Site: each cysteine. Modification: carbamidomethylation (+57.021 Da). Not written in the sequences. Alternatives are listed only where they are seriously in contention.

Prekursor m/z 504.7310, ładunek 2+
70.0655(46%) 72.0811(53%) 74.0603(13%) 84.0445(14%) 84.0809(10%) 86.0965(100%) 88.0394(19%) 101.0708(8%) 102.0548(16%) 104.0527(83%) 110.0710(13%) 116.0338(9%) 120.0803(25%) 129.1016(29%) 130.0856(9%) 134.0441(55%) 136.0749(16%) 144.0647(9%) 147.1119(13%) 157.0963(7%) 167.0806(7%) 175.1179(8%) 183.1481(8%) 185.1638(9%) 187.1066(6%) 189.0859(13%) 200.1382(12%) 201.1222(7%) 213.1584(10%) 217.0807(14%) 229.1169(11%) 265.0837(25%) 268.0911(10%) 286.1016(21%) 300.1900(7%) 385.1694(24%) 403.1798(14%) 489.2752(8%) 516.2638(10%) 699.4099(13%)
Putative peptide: DTSVIVEMD
Confidence: 99%
Formula: C41H69N9O18S
Calculated mass: 1007.4481 Da
Error: -0.7 ppm
Matched intensity: 68%
Observed mass: 1007.447 Da
Order not shown by the fragments: D1-T2, S3-V4, V6-E7
Assigned peaks:
| m/z | ion |
|---|---|
| 72.0811 | Imm-V |
| 74.0603 | Imm-T |
| 84.0445 | Imm-E-H2O |
| 86.0965 | Imm-L/I |
| 88.0394 | a1 |
| 102.0548 | Imm-E |
| 104.0527 | Imm-M |
| 116.0338 | y1-H2O |
| 134.0441 | y1 |
| 185.1638 | internal VI-CO |
| 187.1066 | internal SV |
| 189.0859 | a2 |
| 201.1222 | internal VE-CO |
| 213.1584 | internal VI |
| 217.0807 | b2 |
| 229.1169 | internal VE |
| 265.0837 | y2 |
| 286.1016 | b3-H2O |
| 300.1900 | internal SVI |
| 385.1694 | b4-H2O |
| 403.1798 | b4 |
| 516.2638 | b5 |

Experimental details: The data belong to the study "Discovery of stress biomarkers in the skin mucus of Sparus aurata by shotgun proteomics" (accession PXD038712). Sample origin: Sparus aurata. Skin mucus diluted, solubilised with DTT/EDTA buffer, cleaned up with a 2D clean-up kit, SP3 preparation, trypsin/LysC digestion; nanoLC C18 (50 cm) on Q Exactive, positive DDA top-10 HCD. Experimental condition: material: skin mucus; treatment: hypoxia. Proteolysis: trypsin. Mass spectrometer: Q Exactive.